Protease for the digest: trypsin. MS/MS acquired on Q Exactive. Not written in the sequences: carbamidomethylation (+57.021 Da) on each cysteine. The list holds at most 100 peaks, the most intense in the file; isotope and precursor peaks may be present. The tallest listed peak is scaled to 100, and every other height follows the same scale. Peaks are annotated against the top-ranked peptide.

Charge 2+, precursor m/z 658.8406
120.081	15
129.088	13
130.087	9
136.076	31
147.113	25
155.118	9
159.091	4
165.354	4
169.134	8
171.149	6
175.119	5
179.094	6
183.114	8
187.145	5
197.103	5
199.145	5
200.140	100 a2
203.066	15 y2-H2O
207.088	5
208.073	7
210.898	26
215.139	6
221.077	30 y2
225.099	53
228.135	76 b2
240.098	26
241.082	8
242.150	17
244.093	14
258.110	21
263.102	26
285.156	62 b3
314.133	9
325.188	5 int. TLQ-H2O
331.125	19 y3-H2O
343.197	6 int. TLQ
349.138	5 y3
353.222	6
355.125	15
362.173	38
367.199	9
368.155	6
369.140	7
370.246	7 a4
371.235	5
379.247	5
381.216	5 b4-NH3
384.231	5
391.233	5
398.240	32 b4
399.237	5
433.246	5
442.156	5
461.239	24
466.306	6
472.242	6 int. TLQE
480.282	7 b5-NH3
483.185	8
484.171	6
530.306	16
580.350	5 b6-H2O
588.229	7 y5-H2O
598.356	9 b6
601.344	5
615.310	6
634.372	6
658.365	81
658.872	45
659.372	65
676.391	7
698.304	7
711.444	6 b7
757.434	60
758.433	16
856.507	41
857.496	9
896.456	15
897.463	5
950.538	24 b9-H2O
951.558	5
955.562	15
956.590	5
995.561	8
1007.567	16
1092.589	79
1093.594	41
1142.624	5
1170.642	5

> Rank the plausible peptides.
NIGLVTLQEQDS
Posterior probability: 0.99
Likely co-fragmented peptide: FDVVVVGAGGAGLR/2 at m/z 658.87, with y1 175.119, b2 263.102, b3 362.173, b4 461.239, y6 530.306, y7 601.344, y8 658.365, y9 757.434, y10 856.507, b13 1142.624